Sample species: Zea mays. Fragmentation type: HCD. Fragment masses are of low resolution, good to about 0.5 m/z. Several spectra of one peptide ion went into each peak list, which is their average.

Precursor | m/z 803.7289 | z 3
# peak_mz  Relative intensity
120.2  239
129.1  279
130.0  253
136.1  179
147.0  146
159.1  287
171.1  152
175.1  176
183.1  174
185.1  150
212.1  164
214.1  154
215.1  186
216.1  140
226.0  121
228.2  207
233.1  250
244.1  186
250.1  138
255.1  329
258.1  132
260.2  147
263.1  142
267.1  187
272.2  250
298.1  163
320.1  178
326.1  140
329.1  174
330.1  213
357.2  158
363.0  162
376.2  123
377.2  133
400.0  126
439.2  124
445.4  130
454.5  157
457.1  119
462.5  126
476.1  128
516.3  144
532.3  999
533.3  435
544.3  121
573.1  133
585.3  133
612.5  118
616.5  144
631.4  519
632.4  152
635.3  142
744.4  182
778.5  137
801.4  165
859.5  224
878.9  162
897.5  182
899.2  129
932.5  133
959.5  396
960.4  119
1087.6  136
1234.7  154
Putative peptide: FDGALN(+0.98)VDVNEFQTNLVPYPR
Assignment confidence: medium, 75%
Competing matches: FDGALNVDVN(+0.98)EFQTNLVPYPR - very low, 25%
Positional isomers that this scan does not fully resolve.
Annotation for the leading candidate: 175.1 y1; 272.2 y2; 532.3 y4; 631.4 y5; 744.4 y6; 959.5 y8; 1087.6 y9; 544.3 y9 2+; 1234.7 y10; 263.1 b2; 320.1 b3; 932.5 b9; 255.1 y2-NH3; 136.1 immonium Y; 533.3 y4 isotope; 632.4 y5 isotope; 960.4 y8 isotope